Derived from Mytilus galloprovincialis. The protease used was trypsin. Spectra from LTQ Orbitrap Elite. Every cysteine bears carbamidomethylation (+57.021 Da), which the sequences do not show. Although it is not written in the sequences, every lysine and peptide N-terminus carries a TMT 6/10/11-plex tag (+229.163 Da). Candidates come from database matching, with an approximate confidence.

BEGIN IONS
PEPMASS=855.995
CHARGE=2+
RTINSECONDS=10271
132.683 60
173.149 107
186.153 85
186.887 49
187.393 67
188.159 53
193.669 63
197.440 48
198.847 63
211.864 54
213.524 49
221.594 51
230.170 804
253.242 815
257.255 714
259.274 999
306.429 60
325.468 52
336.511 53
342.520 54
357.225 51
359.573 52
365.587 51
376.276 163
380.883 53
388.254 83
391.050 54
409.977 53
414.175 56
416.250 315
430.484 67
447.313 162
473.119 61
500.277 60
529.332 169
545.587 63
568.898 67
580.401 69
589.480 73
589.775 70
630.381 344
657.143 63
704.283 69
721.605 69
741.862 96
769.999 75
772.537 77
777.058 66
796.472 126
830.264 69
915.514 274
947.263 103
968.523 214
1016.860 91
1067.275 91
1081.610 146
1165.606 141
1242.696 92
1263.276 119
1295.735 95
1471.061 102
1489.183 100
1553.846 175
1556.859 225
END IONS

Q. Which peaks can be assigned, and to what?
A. 230.170 [tag ion], 376.276 [y1], 388.254 [a1], 416.250 [b1], 447.313 [y2], 529.332 [b2], 630.381 [b3], 796.472 [y5], 915.514 [b6], 968.523 [y7], 1081.610 [y8], 1165.606 [b8], 1295.735 [y10]

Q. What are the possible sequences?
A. WLTIGDYSVAK
Assignment confidence: firm
Close rivals: none close